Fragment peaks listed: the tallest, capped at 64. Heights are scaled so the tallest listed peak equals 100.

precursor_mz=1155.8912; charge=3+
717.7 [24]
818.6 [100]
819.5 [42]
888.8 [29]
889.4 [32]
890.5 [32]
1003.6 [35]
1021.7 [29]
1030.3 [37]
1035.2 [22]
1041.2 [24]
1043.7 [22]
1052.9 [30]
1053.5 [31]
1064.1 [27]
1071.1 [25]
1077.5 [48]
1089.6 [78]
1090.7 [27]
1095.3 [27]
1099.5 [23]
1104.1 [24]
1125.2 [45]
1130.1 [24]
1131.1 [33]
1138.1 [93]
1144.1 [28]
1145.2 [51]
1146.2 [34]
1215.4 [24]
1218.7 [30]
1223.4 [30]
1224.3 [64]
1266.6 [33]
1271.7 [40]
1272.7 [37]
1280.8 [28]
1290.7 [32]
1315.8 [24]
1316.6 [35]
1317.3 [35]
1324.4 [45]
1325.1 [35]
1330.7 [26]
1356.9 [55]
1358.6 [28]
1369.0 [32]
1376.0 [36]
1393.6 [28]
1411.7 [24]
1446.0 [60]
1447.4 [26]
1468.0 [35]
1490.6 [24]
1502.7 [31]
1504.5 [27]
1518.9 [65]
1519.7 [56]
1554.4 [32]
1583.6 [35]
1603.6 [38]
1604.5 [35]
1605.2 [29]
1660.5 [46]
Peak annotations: 1003.6 -> y10, 1290.7 -> y13 +EAS, 1131.1 -> y22(2+), 1280.8 -> y25(2+) +NGQ, 1446.0 -> y29(2+), 1077.5 -> b11, 1468.0 -> b29(2+), 1660.5 -> b33(2+), 1144.1 -> b22-H2O(2+), 1324.4 -> y26(2+) or b26(2+), 1504.5 -> b15 or y15, 1603.6 -> y32(2+) or b32(2+)
Likeliest peptide: IFSEVDGASNGQGELKDVDDVEASLATAN[Deamidated]TAVNK
Est. probability: 40%
Runners-up: IFSEVDGASNGQGELKDVDDVEASLATANTAVN[Deamidated]K (30%); IFSEVDGASN[Deamidated]GQGELKDVDDVEASLATANTAVNK (5%)

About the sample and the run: Organisms in this study: Bathymodiolus thermophilus and Bathymodiolus azoricus. Recorded for this sample: material: gill tissue. Proteolytic enzyme: trypsin. Fragment m/z values are accurate only to about 0.5.